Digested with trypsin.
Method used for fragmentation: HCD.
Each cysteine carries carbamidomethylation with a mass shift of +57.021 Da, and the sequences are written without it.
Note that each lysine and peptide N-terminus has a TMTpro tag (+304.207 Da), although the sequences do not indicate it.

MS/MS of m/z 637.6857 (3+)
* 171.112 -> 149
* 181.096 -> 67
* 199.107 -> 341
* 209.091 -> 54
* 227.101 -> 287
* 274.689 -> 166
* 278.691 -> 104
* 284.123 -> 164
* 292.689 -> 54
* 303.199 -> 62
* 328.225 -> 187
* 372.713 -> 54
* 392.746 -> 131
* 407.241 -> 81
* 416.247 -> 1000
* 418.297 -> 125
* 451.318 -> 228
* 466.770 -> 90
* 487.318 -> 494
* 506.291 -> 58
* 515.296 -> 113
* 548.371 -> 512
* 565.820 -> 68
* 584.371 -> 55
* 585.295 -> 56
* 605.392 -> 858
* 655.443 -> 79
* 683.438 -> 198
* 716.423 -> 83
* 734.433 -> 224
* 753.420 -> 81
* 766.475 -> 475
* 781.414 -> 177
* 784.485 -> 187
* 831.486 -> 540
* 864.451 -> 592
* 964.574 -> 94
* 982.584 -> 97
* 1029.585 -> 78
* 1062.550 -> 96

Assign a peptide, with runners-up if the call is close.
LS(ph)PVTPTPEGPK
Match probability: 0.99
Also possible: -

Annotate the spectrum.
451.318 (y1); 548.371 (y2); 274.689 (y2++); 605.392 (y3); 303.199 (y3++); 734.433 (y4); 831.486 (y5); 416.247 (y5++); 466.770 (y6++); 1029.585 (y7); 515.296 (y7++); 565.820 (y8++); 418.297 (b1); 585.295 (b2); 781.414 (b4); 716.423 (y4-H2O); 407.241 (y5-H2O++); 506.291 (y7-H2O++); 487.318 (b2-H3PO4); 584.371 (b3-H3PO4); 683.438 (b4-H3PO4); 784.485 (b5-H3PO4); 864.451 (b5-H2O); 982.584 (b7-H3PO4); 1062.550 (b7-H2O); 753.420 (a4); 171.112 (TP-CO internal); 181.096 (TP-H2O internal); 199.107 (TP internal); 209.091 (PE-H2O internal); 227.101 (PE internal); 284.123 (PEG internal)